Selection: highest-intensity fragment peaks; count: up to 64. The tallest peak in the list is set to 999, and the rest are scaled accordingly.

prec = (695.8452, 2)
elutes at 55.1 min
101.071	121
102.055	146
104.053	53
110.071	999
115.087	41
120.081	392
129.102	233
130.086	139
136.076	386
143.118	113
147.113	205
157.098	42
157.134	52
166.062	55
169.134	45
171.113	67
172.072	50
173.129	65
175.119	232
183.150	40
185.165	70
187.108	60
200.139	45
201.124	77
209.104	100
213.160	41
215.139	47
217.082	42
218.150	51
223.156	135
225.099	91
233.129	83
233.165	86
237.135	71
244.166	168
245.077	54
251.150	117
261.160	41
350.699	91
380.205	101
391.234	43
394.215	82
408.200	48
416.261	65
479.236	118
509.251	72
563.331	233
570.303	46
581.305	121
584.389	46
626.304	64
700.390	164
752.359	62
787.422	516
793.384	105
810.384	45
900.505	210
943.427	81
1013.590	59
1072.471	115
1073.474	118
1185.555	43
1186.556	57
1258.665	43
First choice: FIEAHPDPEHAK, 65%
Interpreted peaks:
  102.055 immonium E
  110.071 immonium H
  120.081 immonium F
  129.102 y1-H2O
  130.086 y1-NH3
  147.113 y1
  200.139 y2-H2O
  201.124 y2-NH3
  218.150 y2
  233.165 a2
  261.160 b2
  581.305 y5
  793.384 y7
  810.384 b7

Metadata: The proteins were cleaved with trypsin. The fragments were produced by HCD.